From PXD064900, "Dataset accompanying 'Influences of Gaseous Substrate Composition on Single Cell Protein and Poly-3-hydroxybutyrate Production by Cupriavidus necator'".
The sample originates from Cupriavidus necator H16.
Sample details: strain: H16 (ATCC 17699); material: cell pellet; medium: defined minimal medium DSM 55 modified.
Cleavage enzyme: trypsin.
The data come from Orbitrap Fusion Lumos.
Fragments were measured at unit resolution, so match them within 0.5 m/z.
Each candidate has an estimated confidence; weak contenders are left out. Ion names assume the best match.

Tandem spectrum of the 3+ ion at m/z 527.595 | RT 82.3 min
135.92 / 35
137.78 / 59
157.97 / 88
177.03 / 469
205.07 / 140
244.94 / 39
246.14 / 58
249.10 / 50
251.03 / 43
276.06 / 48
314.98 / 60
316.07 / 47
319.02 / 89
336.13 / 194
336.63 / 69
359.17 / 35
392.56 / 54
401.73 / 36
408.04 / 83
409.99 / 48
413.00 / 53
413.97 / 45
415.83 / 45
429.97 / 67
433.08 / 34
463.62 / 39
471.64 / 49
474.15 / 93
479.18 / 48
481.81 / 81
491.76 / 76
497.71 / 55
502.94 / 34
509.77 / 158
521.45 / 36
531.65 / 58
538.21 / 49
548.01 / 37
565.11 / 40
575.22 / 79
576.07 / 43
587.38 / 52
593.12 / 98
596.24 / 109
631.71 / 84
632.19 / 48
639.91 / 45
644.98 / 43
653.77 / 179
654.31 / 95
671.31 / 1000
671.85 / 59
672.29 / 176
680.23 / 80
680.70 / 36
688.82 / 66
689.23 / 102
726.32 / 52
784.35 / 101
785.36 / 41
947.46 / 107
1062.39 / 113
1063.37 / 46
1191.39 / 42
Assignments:
246.14	y2 +AR
671.31	y6
336.13	y6^2
784.35	y7 +I
392.56	y7^2
947.46	y8 +Y
474.15	y8^2
1062.39	y9 +D
596.24	y10^2 +E
631.71	y11^2 +A
689.23	y12^2 +N
205.07	b2 +GF
319.02	b3 +N
157.97	y1-NH3
654.31	y6-NH3
177.03	a2
680.23	y12-NH3^2 or y12-H2O^2
135.92	immonium Y
785.36	y7+i
1063.37	y9+i
Sequence: GFNAEDYIPAKEAR 0.99
PTMs: none
Calculated monoisotopic mass: 1579.7631 Da
Explained intensity: 54%
From protein: 3-oxoacyl-[acyl-carrier-protein] synthase 2 (fabF, Q0K8M3)
Residues: 56-69
Protein's organism: Cupriavidus necator
Neutral mass: 1579.763 Da